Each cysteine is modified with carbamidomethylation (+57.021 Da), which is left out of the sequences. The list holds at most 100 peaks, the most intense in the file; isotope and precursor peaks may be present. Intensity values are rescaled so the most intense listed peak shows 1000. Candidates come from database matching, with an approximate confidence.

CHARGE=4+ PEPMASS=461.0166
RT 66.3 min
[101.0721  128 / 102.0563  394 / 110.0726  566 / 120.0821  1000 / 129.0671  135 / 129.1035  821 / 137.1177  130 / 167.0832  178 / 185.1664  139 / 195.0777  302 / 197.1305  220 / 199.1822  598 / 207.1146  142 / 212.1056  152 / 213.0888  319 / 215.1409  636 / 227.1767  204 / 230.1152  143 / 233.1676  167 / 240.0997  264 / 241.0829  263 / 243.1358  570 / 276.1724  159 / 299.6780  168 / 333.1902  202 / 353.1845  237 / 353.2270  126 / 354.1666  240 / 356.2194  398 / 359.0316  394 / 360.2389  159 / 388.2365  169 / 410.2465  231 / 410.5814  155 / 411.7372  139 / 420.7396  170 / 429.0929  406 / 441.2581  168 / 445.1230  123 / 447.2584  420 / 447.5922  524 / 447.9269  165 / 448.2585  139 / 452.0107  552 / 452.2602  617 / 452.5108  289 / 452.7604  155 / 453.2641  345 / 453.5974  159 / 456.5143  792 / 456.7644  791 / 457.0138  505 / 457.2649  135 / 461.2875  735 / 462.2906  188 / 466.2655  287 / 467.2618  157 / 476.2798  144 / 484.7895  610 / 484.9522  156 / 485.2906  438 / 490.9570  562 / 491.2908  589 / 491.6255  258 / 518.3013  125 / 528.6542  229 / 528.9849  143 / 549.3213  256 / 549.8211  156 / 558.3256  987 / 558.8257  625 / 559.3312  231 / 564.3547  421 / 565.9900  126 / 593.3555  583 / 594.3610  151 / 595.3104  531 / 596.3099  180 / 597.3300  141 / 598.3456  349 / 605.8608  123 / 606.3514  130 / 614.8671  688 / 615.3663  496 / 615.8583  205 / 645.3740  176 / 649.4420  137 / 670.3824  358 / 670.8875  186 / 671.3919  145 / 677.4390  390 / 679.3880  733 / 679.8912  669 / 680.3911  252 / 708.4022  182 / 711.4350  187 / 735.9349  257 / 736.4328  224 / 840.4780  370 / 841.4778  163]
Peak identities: 101.0721 a(1), 102.0563 immonium E, 110.0726 immonium H, 120.0821 immonium F, 129.1035 y(1)-H2O, 199.1822 int. LL-CO, 215.1409 int. EL-CO, 227.1767 int. LL, 230.1152 a(2), 240.0997 b(2)-H2O, 241.0829 b(2)-NH3, 243.1358 int. EL, 276.1724 int. FK, 299.6780 y(5) 2+, 353.1845 b(3)-H2O, 354.1666 b(3)-NH3, 356.2194 y(6) 2+, 360.2389 y(3), 410.2465 y(10) 3+, 410.5814 y(10) 3+ isotope, 411.7372 y(7)-H2O 2+, 420.7396 y(7) 2+, 456.5143 p-H2O 4+, 456.7644 p-NH3 4+, 457.0138 p-NH3 4+ isotope, 457.2649 p-NH3 4+ 2nd isotope, 466.2655 b(4)-H2O, 476.2798 y(8)-NH3 2+, 484.7895 y(8) 2+, 485.2906 y(8) 2+ isotope, 490.9570 y(12) 3+, 491.2908 y(12) 3+ isotope, 491.6255 y(12) 3+ 2nd isotope, 518.3013 int. ELFK, 528.6542 y(13) 3+, 528.9849 y(13) 3+ isotope, 549.3213 y(9)-H2O 2+, 549.8211 y(9)-H2O 2+ isotope, 558.3256 y(9) 2+, 558.8257 y(9) 2+ isotope, 559.3312 y(9) 2+ 2nd isotope, 595.3104 b(5)-H2O, 596.3099 b(5)-H2O isotope, 598.3456 y(5), 605.8608 y(10)-H2O 2+, 606.3514 y(10)-NH3 2+, 614.8671 y(10) 2+, 615.3663 y(10) 2+ isotope, 670.3824 y(11)-H2O 2+, 670.8875 y(11)-H2O 2+ isotope, 671.3919 y(11)-H2O 2+ 2nd isotope, 679.3880 y(11) 2+, 679.8912 y(11) 2+ isotope, 680.3911 y(11) 2+ 2nd isotope, 708.4022 b(6)-H2O, 711.4350 y(6), 735.9349 y(12) 2+, 736.4328 y(12) 2+ isotope, 840.4780 y(7), 841.4778 y(7) isotope
Candidate sequences:
#1 QELLELFKELHTGRK | 99%
Modifications: none
Formula: C83H137N23O24
Precursor mass error: +9.0 ppm
Explained intensity: 68%
Backbone bonds with an ion: 10 of 14
Taxon: Homo sapiens

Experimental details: The material is from Homo sapiens. Sample details: extract: whole proteome; method: triplex SILAC (light/medium/heavy), basic reversed-phase fractionation, Q Exactive; silac mix: light lenalidomide 1 uM, medium lenalidomide 10 uM, heavy DMSO; fraction: 02. Protein digestion was performed with trypsin. Fragment ions were generated by HCD.